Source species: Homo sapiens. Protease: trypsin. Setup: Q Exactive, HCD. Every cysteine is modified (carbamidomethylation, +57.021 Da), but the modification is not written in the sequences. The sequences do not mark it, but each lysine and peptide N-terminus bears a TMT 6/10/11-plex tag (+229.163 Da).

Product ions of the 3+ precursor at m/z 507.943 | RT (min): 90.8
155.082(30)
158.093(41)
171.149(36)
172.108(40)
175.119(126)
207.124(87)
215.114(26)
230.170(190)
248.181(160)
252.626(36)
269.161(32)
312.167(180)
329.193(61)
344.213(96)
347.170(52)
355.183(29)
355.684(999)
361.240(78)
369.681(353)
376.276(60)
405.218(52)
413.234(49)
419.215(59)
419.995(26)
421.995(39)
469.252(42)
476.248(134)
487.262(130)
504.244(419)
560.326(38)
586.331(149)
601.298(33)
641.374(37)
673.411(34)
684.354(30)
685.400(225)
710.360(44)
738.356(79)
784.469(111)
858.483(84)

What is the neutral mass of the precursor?
Using (m/z − 1.00728) × 3, the mass is 1520.807 Da.

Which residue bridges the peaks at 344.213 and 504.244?
Gap 160.031: cysteine (C) with carbamidomethylation, residue mass 160.031.

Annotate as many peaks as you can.
175.119,y1 +R
329.193,y3 +PG
487.262,y5 +GT
586.331,y6 +V
685.400,y7 +V
784.469,y8 +V
344.213,b1 +N
504.244,b2 +C
601.298,b3 +P
738.356,b4 +H
369.681,b4^2
419.215,b5^2 +V
158.093,y1-NH3
215.114,y2-NH3
312.167,y3-NH3
469.252,y5-H2O
476.248,a2
710.360,a4
155.082,int PG
230.170,whole tag

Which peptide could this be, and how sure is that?
1. NCPHVVVGTPGR (99%)

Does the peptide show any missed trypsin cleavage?
No missed cleavages.

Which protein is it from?
ATP-dependent RNA helicase DDX39A (DDX39A, O00148), residues 163 to 174.

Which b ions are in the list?
b1, b2, b3, b4 and b5.